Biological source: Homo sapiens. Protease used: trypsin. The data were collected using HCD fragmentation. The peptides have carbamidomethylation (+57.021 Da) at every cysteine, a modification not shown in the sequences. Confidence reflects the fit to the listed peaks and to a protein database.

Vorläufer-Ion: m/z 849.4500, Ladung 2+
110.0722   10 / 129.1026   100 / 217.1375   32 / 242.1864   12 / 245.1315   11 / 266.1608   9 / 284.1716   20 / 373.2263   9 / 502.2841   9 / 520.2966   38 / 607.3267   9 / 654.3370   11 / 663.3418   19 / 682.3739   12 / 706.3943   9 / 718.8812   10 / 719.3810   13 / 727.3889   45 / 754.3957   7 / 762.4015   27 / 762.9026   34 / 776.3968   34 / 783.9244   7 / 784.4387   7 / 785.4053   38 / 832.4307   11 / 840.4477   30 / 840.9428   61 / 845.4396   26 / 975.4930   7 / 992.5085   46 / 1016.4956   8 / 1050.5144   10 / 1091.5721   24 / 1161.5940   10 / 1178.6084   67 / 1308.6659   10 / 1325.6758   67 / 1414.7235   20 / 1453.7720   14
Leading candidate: MLKFSVFYRNQHK, probability 99%
Calculated mass: 1696.8872 Da; Source protein: Phytanoyl-CoA hydroxylase-interacting protein-like (PHYHIPL, Q96FC7); Protein positions: 180-192; Protein's organism: Homo sapiens; Neutral mass: 1696.885 Da
Annotation: 110.0722 [Imm-H]; 129.1026 [y1-H2O]; 217.1375 [a2]; 242.1864 [internal LK]; 245.1315 [b2]; 266.1608 [y2-H2O]; 284.1716 [y2]; 373.2263 [b3]; 502.2841 [b4-H2O]; 520.2966 [b4]; 607.3267 [b5]; 654.3370 [y10-H2O++]; 663.3418 [y10++]; 682.3739 [y5]; 706.3943 [b6]; 718.8812 [y11-NH3++]; 719.3810 [y11-NH3++ isotope]; 727.3889 [y11++]; 776.3968 [b12++]; 783.9244 [y12++]; 840.4477 [p-H2O++]; 840.9428 [p-NH3++]; 845.4396 [y6]; 992.5085 [y7]; 1091.5721 [y8]; 1178.6084 [y9]; 1325.6758 [y10]; 1414.7235 [b11]; 1453.7720 [y11]